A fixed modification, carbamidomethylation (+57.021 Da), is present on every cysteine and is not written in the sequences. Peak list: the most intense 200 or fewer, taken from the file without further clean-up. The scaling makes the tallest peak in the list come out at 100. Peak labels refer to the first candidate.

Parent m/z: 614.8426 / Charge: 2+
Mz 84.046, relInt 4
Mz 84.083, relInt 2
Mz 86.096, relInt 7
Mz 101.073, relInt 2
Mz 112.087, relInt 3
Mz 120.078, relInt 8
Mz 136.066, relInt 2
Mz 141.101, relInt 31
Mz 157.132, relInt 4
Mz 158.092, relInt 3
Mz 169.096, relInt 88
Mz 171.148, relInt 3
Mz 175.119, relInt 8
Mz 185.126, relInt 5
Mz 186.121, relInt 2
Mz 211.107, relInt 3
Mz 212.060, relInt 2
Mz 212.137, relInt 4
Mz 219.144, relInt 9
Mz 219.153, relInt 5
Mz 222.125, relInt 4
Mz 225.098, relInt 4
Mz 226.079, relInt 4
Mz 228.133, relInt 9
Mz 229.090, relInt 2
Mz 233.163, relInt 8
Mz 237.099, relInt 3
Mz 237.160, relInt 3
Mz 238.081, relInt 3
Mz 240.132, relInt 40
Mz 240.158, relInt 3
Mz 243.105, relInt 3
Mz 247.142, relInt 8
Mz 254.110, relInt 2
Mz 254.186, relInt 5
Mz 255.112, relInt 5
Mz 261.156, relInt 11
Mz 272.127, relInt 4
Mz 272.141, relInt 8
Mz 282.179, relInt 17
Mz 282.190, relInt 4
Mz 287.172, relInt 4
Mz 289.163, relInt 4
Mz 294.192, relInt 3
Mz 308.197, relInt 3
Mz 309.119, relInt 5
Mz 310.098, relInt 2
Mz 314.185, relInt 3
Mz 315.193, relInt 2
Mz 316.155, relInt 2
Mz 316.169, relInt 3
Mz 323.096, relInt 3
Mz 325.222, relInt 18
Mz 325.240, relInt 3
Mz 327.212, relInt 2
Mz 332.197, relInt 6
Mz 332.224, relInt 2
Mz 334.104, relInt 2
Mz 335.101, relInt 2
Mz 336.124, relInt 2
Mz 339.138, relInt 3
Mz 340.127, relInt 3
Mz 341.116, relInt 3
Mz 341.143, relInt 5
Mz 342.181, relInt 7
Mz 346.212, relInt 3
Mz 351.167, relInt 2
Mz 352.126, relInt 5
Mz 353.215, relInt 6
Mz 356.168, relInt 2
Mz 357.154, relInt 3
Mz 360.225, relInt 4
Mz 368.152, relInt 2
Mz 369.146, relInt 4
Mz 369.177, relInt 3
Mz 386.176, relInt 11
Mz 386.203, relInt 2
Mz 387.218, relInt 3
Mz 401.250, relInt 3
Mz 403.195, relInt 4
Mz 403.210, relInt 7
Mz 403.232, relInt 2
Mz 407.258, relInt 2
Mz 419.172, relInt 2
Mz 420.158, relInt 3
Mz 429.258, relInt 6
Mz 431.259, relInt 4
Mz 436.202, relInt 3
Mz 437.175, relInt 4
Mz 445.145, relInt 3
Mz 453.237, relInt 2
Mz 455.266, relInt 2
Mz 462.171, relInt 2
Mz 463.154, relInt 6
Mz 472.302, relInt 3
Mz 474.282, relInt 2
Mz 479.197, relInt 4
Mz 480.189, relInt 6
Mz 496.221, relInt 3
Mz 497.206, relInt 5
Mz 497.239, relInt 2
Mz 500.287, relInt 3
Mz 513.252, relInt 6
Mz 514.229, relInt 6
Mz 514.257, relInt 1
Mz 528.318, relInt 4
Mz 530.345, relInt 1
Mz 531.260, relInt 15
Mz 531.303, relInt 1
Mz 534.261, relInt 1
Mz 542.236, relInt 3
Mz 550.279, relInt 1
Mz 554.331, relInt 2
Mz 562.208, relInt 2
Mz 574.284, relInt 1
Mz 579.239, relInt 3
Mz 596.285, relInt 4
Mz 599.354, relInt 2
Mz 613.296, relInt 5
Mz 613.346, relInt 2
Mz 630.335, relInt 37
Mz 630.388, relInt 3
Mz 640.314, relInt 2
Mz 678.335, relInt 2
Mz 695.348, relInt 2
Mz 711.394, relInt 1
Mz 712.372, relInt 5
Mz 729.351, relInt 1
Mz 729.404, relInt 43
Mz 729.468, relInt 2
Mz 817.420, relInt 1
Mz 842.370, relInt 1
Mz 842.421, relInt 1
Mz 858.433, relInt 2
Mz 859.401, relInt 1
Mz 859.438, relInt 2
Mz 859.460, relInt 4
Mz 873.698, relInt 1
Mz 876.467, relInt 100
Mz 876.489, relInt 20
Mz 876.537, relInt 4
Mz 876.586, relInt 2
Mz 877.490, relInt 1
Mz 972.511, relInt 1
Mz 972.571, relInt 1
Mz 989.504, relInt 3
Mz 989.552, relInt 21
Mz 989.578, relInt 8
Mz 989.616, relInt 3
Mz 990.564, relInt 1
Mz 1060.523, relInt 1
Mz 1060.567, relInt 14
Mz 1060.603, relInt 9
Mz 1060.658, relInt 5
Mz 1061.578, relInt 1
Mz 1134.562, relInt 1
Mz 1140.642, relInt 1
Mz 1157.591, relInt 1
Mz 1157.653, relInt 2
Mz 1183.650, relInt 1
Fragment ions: 175.119 is y1 +R; 289.163 is y2 +N; 403.210 is y3 +N; 531.260 is y4 +Q; 630.335 is y5 +V; 729.404 is y6 +V; 876.467 is y7 +F; 989.552 is y8 +I; 1060.603 is y9 +A; 1157.653 is y10 +P; 169.096 is b2 +AP; 240.132 is b3 +A; 353.215 is b4 +I; 500.287 is b5 +F; 599.354 is b6 +V; 158.092 is y1-NH3; 386.176 is y3-NH3; 513.252 is y4-H2O; 514.229 is y4-NH3; 712.372 is y6-NH3; 859.438 is y7-NH3; 972.511 is y8-NH3; 222.125 is b3-H2O; 141.101 is a2; 212.137 is a3; 325.222 is a4; 228.133 is internal-VQ; 247.142 is internal-FV; 282.179 is internal-PAI; 332.197 is internal-AIF; 346.212 is internal-FVV; 357.154 is internal-QNN; 528.318 is internal-PAIFV; 86.096 is imm L/I; 112.087 is imm R-NH3; 120.078 is imm F; 514.257 is y4-H2O M+1; 990.564 is y8 M+1
Call: APAIFVVQNNR, 0.99
Precursor error: -1.4 ppm
Matched intensity: 58%
Cleavages seen: 10 of 10
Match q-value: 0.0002
From protein: Pyruvate dehydrogenase E1 component subunit alpha (pdhA, P21881)
Protein positions: 196-206
Protein's organism: Bacillus subtilis

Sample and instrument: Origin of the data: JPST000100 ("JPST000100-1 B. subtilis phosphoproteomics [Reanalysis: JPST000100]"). The sample is from Bacillus subtilis. The enzyme used for digestion was trypsin. Instrument: TripleTOF 5600.